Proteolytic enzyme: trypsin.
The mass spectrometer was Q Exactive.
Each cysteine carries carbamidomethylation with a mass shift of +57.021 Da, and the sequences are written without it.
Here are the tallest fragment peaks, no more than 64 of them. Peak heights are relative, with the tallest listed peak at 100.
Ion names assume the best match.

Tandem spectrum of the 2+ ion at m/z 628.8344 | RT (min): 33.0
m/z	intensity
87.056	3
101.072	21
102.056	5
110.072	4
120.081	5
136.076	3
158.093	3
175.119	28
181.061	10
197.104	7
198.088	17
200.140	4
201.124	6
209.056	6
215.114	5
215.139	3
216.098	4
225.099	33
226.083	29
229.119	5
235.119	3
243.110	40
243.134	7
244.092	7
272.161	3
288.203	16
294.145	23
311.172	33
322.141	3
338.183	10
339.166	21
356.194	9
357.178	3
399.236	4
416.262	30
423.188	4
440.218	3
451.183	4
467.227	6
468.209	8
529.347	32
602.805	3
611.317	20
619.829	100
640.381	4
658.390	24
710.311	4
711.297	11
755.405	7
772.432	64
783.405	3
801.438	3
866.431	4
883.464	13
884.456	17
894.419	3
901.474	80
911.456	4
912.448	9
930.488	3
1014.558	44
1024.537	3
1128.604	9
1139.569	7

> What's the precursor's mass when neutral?
Take the m/z, subtract 1.00728, multiply what remains by 2, and you get 1255.654 Da.

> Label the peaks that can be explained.
ion	m/z
y1	175.119
y2	288.203
y3	416.262
y4	529.347
y5	658.390
y6	772.432
y7	901.474
y8	1014.558
y9	1128.604
b2	243.110
b3	356.194
y1-17	158.093
y3-17	399.236
y5-18	640.381
y6-17	755.405
y7-18	883.464
y7-17	884.456
b2-18	225.099
b2-17	226.083
b3-18	338.183
b3-17	339.166
b4-18	467.227
b4-17	468.209
b6-18	710.311
b6-17	711.297
a1	101.072
a2	215.114
parent-18^2	619.829
internal IE-28	215.139
internal EN-28	216.098
internal IE	243.134
internal EN	244.092
internal NIE	357.178
immonium N	87.056
immonium E	102.056

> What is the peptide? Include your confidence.
QNIENEIQLR [0.99]

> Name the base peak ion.
The peak at m/z 619.829 is parent-18^2: the whole peptide after loss of water.

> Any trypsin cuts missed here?
No missed cleavages.

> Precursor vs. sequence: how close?
+1.7 ppm, based on a calculated m/z of 628.8333.

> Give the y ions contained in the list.
y1, y2, y3, y4, y5, y6, y7, y8 and y9.